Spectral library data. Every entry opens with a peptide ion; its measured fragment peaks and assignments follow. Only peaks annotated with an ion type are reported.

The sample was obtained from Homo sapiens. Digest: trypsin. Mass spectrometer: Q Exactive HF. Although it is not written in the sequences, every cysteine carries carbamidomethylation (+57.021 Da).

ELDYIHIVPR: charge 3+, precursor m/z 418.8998
- (734.474,13) y6
- (621.390,69) y5
- (506.779,14) y8++
- (484.326,89) y4
- (449.271,4) y7++
- (371.239,43) y3
- (367.738,12) y6++
- (350.217,8) internal-HIV
- (311.198,91) y5++
- (279.096,21) internal-DY
- (272.172,23) y2
- (255.144,15) y2-NH3
- (251.150,23) internal-IH
- (251.104,34) internal-DY-CO
- (225.122,15) b2-H2O
- (223.157,21) internal-IH-CO
- (215.139,21) a2
- (197.127,100) internal-VP
- (175.118,25) y1
- (158.093,4) y1-NH3
P(correct): 99%

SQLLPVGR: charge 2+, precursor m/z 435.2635
- (765.460,4) y7-NH3
- (654.424,61) y6
- (541.344,39) y5
- (428.259,89) y4
- (411.234,14) y4-NH3
- (410.249,5) y4-H2O
- (329.183,28) b3
- (312.154,9) b3-NH3
- (232.138,5) y2
- (216.097,100) b2
- (199.072,12) b2-NH3
- (198.087,4) b2-H2O
- (197.127,9) internal-PV
- (175.118,25) y1
- (169.134,9) internal-PV-CO
- (158.093,5) y1-NH3
P(correct): 99%

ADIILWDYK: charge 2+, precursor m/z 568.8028
- (837.455,31) y6
- (724.367,80) y5
- (611.288,70) y4
- (425.201,47) y3
- (415.198,33) internal-LWD
- (342.204,30) internal-DII
- (310.174,100) y2
- (300.157,63) b3
- (229.119,31) internal-DI
- (227.174,83) internal-II
- (201.122,52) internal-DI-CO
- (199.180,84) internal-II-CO
- (187.071,32) b2
- (159.092,42) imm. W
- (159.076,26) a2
- (147.112,92) y1
P(correct): 99%